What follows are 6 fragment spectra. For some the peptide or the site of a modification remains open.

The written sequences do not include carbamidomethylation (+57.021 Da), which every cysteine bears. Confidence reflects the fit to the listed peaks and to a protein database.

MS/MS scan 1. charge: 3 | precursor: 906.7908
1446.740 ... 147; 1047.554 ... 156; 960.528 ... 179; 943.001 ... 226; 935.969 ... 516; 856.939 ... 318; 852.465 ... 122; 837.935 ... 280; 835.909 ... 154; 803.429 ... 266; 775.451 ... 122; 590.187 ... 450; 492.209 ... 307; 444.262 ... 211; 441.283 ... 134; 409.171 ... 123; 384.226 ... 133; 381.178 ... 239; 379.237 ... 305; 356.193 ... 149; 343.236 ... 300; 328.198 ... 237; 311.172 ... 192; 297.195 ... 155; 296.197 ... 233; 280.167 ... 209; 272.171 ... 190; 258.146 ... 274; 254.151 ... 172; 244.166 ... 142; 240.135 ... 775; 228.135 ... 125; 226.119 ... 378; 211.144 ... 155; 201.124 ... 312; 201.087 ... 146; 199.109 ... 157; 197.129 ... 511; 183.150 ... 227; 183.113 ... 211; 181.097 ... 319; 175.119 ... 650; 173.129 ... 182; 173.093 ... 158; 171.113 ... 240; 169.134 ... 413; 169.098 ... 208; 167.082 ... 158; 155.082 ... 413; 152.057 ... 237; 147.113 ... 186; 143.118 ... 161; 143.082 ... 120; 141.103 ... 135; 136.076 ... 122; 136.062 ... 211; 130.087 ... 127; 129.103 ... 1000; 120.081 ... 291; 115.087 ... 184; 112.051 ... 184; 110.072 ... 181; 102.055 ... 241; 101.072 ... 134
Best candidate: VTGLPVVT(+79.97)PPETPQSSSGGAGSTNLKR selected as M+1 (fairly high, 90%)
What each peak is:
101.072	imm. Q
102.055	imm. E
173.129	a2
175.119	y1
183.113	b2-H2O
201.124	b2
240.135	b3-H2O
258.146	b3
296.197	internal-PVV
775.451	y7
935.969	y19++
960.528	y10
1047.554	y11
1446.740	y15

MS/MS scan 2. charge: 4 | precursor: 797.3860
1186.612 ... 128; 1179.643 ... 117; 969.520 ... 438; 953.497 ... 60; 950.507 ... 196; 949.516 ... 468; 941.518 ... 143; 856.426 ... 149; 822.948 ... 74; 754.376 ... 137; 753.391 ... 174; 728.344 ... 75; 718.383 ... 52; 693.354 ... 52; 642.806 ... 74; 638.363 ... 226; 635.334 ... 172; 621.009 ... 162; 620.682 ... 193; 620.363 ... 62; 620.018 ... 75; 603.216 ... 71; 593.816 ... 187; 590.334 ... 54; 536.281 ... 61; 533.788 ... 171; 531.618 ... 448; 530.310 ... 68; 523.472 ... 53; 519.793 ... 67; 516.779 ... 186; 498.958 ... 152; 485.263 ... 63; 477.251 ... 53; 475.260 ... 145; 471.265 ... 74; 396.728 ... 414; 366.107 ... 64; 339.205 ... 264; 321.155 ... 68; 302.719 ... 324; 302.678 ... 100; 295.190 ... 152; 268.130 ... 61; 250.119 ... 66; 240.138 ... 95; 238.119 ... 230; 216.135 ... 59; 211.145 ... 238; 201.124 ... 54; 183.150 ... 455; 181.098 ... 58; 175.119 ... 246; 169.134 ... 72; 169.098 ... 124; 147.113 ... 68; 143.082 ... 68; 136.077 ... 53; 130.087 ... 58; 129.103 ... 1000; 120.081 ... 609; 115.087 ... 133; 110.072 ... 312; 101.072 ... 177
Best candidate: KLGHSEFGLPIQSAAPST(+79.97)PGT(+79.97)PVDSTFKR selected as M+1 (low, 45%); alternatively KLGHSEFGLPIQSAAPS(+79.97)TPGT(+79.97)PVDSTFKR selected as M+1 (very low, 30%); alternatively KLGHSEFGLPIQS(+79.97)AAPSTPGT(+79.97)PVDSTFKR selected as M+1 (very low, 15%)
What each peak is under the best match:
101.072	imm. Q
110.072	imm. H
120.081	imm. F
175.119	y1
339.205	internal-PIQ
366.107	internal-PST(+79.97)
475.260	y8++
485.263	b9++
516.779	y9-H3PO4++
533.788	b10++
590.334	b11++
593.816	y11-H3PO4++
620.363	y5-H2O
638.363	y5
642.806	y11++
753.391	y6
856.426	b8
941.518	a9
949.516	y8
969.520	b9
1179.643	b11
1186.612	y11-H3PO4

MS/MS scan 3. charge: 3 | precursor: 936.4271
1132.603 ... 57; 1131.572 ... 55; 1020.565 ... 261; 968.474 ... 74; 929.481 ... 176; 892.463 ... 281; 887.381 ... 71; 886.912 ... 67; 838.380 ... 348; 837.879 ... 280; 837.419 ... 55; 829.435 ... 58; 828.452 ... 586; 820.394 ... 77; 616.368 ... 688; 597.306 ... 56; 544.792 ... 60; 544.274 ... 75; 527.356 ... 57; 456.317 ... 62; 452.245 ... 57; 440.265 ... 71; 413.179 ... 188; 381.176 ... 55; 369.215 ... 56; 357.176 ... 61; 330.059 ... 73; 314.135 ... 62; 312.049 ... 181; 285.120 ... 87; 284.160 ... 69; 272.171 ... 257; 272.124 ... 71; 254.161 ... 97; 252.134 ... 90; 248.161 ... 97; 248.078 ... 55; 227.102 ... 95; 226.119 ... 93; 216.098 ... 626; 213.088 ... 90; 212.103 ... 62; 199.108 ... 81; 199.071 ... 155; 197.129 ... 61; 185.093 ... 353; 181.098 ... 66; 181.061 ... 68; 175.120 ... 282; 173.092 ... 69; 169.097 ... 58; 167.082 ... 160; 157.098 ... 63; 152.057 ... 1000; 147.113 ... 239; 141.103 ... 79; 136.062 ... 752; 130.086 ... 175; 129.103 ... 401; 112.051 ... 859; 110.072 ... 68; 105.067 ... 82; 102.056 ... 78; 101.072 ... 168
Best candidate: SQSQLS(+79.97)NSNSSTTTTATTTPDPATVTK selected as M+1 (very low, 15%); alternatively SQSQLSNSNSSTTTT(+79.97)ATTTPDPATVTK selected as M+1 (very low, 15%); alternatively SQSQLSNS(+79.97)NSSTTTTATTTPDPATVTK selected as M+1 (very low, 10%); alternatively SQSQLSNSNSSTTTTAT(+79.97)TTPDPATVTK selected as M+1 (very low, 10%); alternatively none of these (low, 50%)
What each peak is under the best match:
101.072	imm. Q
129.103	y1-H2O
130.086	y1-NH3
147.113	y1
199.071	b2-NH3
216.098	b2
248.161	y2
285.120	b3-H2O
314.135	internal-TPD
369.215	internal-PATV
381.176	internal-PDPA
413.179	b4-H2O
544.274	b5
616.368	y6
828.452	y8

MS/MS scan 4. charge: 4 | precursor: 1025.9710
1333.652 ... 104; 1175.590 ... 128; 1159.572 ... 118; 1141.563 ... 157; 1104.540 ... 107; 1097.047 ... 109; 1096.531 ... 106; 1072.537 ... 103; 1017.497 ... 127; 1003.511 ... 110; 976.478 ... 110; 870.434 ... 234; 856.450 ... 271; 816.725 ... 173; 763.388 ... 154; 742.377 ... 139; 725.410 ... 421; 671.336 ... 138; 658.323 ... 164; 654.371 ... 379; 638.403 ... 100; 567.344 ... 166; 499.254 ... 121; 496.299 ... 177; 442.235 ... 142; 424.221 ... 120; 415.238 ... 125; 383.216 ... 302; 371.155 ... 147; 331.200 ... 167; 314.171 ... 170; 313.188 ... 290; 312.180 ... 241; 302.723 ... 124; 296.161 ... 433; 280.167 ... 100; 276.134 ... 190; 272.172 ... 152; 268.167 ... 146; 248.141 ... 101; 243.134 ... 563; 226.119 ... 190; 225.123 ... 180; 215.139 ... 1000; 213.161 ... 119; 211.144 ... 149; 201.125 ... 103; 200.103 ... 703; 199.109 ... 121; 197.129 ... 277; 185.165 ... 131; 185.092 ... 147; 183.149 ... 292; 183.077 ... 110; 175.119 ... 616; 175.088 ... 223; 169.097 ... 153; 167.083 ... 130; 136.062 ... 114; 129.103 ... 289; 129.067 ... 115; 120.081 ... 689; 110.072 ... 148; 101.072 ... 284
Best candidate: EIAQPTGDKTAAQFSVS(+79.97)PSTFQSPISSSS(+79.97)FMASALAHR selected as M+1 (very low, 20%); alternatively EIAQPTGDKT(+79.97)AAQFSVSPSTFQSPISSSS(+79.97)FMASALAHR selected as M+1 (very low, 15%); alternatively EIAQPTGDKTAAQFSVSPSTFQS(+79.97)PISSSS(+79.97)FMASALAHR selected as M+1 (very low, 10%); alternatively EIAQPT(+79.97)GDKTAAQFSVSPSTFQSPISSSS(+79.97)FMASALAHR selected as M+1 (very low, 10%); alternatively none of these (low, 45%)
What each peak is under the best match:
101.072	imm. Q
110.072	imm. H
120.081	imm. F
167.083	internal-PS-H2O
175.119	y1
183.149	internal-PI-CO
185.092	internal-PS
199.109	internal-PT
200.103	internal-AQ
201.125	internal-IS
211.144	internal-PI
215.139	a2
225.123	b2-H2O
226.119	internal-QP
243.134	b2
248.141	internal-QF-CO
276.134	internal-QF
296.161	b3-H2O
312.180	y2
313.188	internal-IAQ
314.171	b3
371.155	internal-PTGD
383.216	y3
424.221	b4-H2O
442.235	b4
496.299	y4
499.254	internal-PTGDK
567.344	y5
654.371	y6
725.410	y7
856.450	y8
1003.511	y9
1072.537	y10-H3PO4
1159.572	y11-H3PO4
1333.652	y13-H3PO4

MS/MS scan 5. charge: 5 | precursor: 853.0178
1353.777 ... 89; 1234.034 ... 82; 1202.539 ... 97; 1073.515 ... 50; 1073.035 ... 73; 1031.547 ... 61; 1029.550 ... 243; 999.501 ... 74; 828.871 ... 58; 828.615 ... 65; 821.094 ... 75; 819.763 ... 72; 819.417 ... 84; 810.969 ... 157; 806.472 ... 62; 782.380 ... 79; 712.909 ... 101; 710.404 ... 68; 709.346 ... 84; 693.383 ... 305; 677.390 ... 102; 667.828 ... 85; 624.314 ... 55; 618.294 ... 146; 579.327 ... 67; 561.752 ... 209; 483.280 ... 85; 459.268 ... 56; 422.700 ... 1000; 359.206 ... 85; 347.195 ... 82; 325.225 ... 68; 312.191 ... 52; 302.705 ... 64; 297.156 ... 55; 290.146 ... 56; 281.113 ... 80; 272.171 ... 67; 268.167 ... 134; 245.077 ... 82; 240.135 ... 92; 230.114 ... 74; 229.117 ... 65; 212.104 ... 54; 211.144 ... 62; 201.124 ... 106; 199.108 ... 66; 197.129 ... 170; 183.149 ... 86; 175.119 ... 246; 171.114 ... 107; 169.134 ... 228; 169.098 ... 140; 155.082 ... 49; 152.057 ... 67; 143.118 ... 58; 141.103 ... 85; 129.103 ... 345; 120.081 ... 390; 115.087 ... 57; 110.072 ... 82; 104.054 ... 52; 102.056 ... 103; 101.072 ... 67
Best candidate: RRTS(+79.97)PTIDDIVTQLEDEEEDDTPVAPVKPVFNNVPSR selected as M+2 (medium, 70%); alternatively RRT(+79.97)SPTIDDIVTQLEDEEEDDTPVAPVKPVFNNVPSR selected as M+2 (very low, 10%); alternatively RRTSPT(+79.97)IDDIVTQLEDEEEDDTPVAPVKPVFNNVPSR selected as M+2 (very low, 5%)
What each peak is under the best match:
101.072	imm. Q
102.056	imm. E
120.081	imm. F
175.119	y1
268.167	internal-PVA
312.191	internal-PTI
325.225	internal-PVK
359.206	y3
483.280	b4-H3PO4
561.752	b9++
579.327	y10++
618.294	b10++
667.828	b11++
677.390	y12++
709.346	b12-H2O++
712.909	y13++
782.380	b13++
810.969	y15++
1029.550	y9
1353.777	y12

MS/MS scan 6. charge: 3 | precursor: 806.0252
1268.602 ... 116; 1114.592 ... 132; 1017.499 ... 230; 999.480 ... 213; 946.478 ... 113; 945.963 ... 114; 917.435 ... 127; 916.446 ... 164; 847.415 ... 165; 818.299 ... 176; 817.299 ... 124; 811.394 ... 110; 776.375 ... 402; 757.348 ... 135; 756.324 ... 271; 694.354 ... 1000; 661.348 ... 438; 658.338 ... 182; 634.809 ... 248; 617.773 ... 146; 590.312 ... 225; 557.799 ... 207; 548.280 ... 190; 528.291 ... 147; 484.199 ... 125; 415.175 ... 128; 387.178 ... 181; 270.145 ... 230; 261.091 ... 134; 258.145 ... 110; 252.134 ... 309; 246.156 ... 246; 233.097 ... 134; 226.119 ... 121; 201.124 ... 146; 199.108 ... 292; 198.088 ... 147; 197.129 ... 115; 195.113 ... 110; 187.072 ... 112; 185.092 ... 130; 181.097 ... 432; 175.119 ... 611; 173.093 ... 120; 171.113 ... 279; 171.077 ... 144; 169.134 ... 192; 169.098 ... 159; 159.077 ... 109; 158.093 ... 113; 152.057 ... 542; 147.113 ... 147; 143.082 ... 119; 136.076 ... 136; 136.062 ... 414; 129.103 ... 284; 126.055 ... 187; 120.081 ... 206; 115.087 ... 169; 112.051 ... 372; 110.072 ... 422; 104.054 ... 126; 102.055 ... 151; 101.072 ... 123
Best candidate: GSANGEDISTVPTATS(+79.97)ADACALAR selected as M+1 (medium, 70%); alternatively GSANGEDISTVPTAT(+79.97)SADACALAR selected as M+1 (very low, 15%); alternatively none of these (very low, 15%)
What each peak is under the best match:
102.055	imm. E
158.093	y1-NH3
175.119	y1
198.088	b3-H2O
246.156	y2
590.312	y5
661.348	y6
776.375	y7
847.415	y8
916.446	y9-H3PO4

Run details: The sample comes from Neurospora crassa. Proteins were cut into peptides with trypsin. Data acquired on Q Exactive.